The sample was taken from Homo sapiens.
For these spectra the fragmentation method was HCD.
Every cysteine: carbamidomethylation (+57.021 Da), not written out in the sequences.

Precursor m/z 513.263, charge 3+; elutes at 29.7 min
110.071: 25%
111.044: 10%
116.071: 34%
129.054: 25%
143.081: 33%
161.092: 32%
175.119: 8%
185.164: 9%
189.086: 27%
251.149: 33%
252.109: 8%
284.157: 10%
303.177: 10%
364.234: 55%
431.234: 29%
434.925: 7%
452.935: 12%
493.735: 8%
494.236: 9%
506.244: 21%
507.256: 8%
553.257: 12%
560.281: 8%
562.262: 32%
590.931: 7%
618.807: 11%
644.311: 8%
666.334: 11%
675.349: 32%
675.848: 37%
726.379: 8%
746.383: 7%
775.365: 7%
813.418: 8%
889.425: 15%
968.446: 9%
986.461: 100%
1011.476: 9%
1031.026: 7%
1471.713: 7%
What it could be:
  STILHPNGGTEQGAR 99%
Mods: none | Formula: C63H104N22O23 | Calculated mass: 1536.7645 Da | Explained intensity: 69% | Bond coverage: 9 of 14 | Protein's organism: Homo sapiens | Order not shown by the fragments: S1-T2, P6-N7, G8-T10, G13-A14
Annotation:
| m/z | ion |
|---|---|
| 110.071 | immonium H |
| 161.092 | a2 |
| 175.119 | y1 |
| 189.086 | b2 |
| 251.149 | internal-LH |
| 284.157 | b3-18 |
| 303.177 | y3 |
| 364.234 | internal-ILH |
| 431.234 | y4 |
| 493.735 | y10(2+) |
| 494.236 | y10(2+) 13C |
| 507.256 | precursor-18(3+) |
| 553.257 | y11-18(2+) |
| 560.281 | y5 |
| 562.262 | y11(2+) |
| 618.807 | y12(2+) |
| 666.334 | y13-18(2+) |
| 675.349 | y13(2+) |
| 675.848 | y13(2+) 13C |
| 746.383 | b7-17 |
| 775.365 | y8 |
| 968.446 | y10-18 |
| 986.461 | y10 |